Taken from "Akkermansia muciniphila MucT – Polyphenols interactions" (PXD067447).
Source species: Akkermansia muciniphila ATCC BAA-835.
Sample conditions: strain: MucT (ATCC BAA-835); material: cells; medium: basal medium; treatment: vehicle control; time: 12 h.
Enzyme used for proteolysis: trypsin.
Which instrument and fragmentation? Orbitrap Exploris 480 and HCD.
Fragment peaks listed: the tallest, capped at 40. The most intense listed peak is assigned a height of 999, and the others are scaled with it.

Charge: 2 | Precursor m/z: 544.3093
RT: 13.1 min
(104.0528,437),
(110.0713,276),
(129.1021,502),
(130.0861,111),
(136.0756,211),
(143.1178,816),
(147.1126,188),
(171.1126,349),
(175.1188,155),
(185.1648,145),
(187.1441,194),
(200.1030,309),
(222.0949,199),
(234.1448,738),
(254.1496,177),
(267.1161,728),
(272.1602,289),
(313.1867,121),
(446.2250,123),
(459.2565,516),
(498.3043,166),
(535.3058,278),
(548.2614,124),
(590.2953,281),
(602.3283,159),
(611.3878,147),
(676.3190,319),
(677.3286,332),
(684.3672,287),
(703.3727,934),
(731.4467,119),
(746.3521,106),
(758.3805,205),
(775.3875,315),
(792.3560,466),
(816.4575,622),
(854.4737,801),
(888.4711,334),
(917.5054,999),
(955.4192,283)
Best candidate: GLTITRPDSK
ID confidence: 0.99
Formula: C46H82N14O16 | Calculated mass: 1086.6033 Da | Error: +0.7 ppm | Backbone bonds with an ion: 7 of 9 | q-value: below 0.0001 | Measured neutral mass: 1086.604 Da | Order taken from the database: G1-L2, P7-D8
Peak annotations: y1-H2O 129.1021, y1-NH3 130.0861, a2 143.1178, y1 147.1126, b2 171.1126, y2 234.1448, b3-H2O 254.1496, b3 272.1602, b6-NH3++ 313.1867, y4 446.2250, y8++ 459.2565, parent-H2O++ 535.3058, y5 602.3283, y6 703.3727, y7 816.4575, b8 854.4737, y8 917.5054